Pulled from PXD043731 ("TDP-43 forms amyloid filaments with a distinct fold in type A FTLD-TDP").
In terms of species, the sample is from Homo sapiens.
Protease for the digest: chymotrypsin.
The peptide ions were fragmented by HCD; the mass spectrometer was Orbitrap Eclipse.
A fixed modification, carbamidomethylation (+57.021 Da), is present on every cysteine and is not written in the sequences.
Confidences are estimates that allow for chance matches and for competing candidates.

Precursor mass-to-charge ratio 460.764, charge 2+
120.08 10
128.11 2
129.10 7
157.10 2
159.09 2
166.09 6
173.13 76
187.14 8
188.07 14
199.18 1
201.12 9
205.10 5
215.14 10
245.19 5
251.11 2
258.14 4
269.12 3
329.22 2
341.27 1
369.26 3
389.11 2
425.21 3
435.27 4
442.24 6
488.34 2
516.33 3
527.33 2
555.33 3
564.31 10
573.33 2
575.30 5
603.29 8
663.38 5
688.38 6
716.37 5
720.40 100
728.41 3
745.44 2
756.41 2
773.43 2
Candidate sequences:
1. SIGVERIF (99%)
Modified residues: none
Chemical formula: C42H69N11O12
Monoisotopic mass: 919.5127 Da
Explained intensity: 68%
Backbone bonds with an ion: 5 of 7
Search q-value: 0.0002
Precursor neutral mass: 919.513 Da
Order not fixed by the main ion series: S1-I2, R6-I7
What each peak is: 720.40: y6+, 173.13: a2+, 564.31: y4+, 120.08: imm. F, 201.12: b2+, 129.10: internal GV-CO, 442.24: internal GVER, 166.09: y1+, 663.38: y5+, 258.14: b3+, 435.27: y3+, 157.10: internal GV